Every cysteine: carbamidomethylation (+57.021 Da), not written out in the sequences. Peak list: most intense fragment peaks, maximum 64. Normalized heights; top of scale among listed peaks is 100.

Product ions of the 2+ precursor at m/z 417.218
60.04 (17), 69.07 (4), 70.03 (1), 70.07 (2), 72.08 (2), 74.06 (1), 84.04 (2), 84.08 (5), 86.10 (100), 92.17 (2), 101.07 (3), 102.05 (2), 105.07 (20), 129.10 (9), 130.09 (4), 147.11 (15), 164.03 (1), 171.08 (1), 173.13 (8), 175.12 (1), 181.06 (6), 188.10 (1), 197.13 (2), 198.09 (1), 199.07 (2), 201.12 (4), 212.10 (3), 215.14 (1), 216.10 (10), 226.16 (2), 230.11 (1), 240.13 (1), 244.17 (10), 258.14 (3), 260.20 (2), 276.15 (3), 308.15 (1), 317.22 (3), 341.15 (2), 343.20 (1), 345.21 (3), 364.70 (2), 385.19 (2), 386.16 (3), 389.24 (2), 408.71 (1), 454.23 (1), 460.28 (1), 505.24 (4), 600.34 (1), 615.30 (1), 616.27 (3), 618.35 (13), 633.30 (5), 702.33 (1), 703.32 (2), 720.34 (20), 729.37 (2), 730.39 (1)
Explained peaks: 147.11 (y1 +K); 276.15 (y2 +E); 389.24 (y3 +L); 633.30 (y5 +ED); 720.34 (y6 +S); 201.12 (b2 +LS); 129.10 (y1-H2O); 130.09 (y1-NH3); 258.14 (y2-H2O); 615.30 (y5-H2O); 616.27 (y5-NH3); 308.15 (y5-H2O++); 702.33 (y6-H2O); 703.32 (y6-NH3); 173.13 (a2); 408.71 (prec-NH3++); 60.04 (imm S); 84.04 (imm E-H2O); 84.08 (imm K-NH3); 86.10 (imm L/I); 102.05 (imm E)
Call: LSEDLEK
How sure: 45%
Close rivals: ISEDLEK, probability 45%
I/L variants: identical fragment masses.

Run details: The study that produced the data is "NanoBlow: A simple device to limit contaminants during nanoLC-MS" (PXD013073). Sampled organism(s): Mus musculus. Conditions of this sample: material: brain tryptic digest; dose: 500 ng peptide injected. Proteolytic enzyme: trypsin. MS instrument: Q Exactive | fragmentation: HCD.